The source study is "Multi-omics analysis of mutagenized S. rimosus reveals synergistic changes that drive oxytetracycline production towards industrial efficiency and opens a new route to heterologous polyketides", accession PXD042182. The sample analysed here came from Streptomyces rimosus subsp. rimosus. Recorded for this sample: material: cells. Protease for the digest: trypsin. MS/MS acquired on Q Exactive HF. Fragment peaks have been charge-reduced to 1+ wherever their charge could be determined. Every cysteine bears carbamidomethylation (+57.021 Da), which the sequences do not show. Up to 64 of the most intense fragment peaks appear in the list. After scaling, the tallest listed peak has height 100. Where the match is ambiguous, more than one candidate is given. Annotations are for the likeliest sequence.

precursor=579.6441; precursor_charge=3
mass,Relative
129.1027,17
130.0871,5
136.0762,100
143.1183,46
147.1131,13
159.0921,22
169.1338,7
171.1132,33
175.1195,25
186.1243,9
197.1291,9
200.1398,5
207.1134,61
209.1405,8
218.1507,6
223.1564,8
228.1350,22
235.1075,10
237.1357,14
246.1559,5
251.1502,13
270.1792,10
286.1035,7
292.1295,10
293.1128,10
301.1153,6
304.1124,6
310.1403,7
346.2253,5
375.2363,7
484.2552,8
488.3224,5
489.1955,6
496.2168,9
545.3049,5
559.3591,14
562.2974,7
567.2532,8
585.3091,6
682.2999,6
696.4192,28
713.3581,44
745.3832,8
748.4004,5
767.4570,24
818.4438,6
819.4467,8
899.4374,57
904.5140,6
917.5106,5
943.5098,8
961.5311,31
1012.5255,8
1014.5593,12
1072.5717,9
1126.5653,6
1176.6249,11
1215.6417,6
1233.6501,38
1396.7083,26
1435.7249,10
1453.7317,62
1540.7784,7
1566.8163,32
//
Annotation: 136.0762 [imm Y], 1453.7317 [y14+], 143.1183 [a2+], 1233.6501 [y12+], 171.1132 [b2+], 1566.8163 [y15+], 961.5311 [y9+], 696.4192 [y6+], 1396.7083 [y13+], 175.1195 [y1+], 767.4570 [y7+], 559.3591 [y5+], 1176.6249 [y11+], 1435.7249 [y14-H2O+], 1072.5717 [y10-NH3+], 375.2363 [y3+], 904.5140 [y8+], 1215.6417 [y12-H2O+], 545.3049 [y10++], 488.3224 [y4+]
Best hit: AVLGYGSQGHAHALSLR, 99%
Chemical formula: C76H121N25O22
Mass error: -0.8 ppm
Share of listed intensity explained: 50%
Cleavages seen: 14 of 16
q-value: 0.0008
Protein match: Ketol-acid reductoisomerase (NADP(+)) (ilvC, A0ABY3YYL1)
Residues: 21-37
Peptide ends: one end was not made by the enzyme